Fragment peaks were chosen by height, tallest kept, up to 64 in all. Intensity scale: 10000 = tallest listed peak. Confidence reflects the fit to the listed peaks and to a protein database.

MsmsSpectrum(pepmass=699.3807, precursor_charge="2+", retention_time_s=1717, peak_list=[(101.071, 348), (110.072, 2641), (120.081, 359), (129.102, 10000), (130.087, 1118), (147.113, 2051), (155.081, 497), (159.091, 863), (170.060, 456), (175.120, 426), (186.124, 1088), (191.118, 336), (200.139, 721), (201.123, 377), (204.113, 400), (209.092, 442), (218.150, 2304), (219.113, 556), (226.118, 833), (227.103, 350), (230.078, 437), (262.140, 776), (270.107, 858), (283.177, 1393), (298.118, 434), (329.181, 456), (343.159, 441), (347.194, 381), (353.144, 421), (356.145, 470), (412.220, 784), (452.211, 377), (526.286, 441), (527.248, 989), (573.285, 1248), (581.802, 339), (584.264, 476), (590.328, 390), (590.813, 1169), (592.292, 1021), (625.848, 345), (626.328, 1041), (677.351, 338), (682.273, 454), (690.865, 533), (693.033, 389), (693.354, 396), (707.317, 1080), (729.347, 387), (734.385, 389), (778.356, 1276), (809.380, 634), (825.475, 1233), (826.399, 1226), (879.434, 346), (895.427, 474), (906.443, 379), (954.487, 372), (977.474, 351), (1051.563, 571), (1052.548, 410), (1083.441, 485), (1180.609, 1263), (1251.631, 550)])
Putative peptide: FAVHRITPEEAK (very strong)
Modifications: none
Formula: C63H100N18O18
Mass error: +0.4 ppm
Cleavages seen: 6 of 11
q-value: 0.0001
Fragment annotation: 110.072 -> imm(H); 120.081 -> imm(F); 129.102 -> y1-H2O; 130.087 -> y1-NH3; 147.113 -> y1; 191.118 -> a2; 200.139 -> y2-H2O; 201.123 -> y2-NH3; 218.150 -> y2; 219.113 -> b2; 329.181 -> y3-H2O; 347.194 -> y3; 356.145 -> internal-PEE; 526.286 -> b9^2; 573.285 -> y5; 581.802 -> b10-H2O^2; 590.328 -> y10^2; 590.813 -> b10^2; 625.848 -> y11^2; 626.328 -> b11^2; 690.865 -> prec-NH3^2; 825.475 -> b7; 1051.563 -> b9; 1180.609 -> b10; 1251.631 -> b11

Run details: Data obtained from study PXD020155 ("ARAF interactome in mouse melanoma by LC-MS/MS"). Origin (species): Mus musculus. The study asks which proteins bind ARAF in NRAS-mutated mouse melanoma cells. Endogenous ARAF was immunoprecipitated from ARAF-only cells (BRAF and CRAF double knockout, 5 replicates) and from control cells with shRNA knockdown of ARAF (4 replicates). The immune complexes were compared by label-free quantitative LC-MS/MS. Experimental condition: strain: NRAS-mutated mouse melanoma cells; material: cultured melanoma cells; medium: HAM F-12 with 10% fetal bovine serum; extract: anti-ARAF immunoprecipitation, on-bead tryptic digest. Digestion enzyme: trypsin. The instrument in this experiment was Q Exactive HF-X; ions were fragmented by HCD.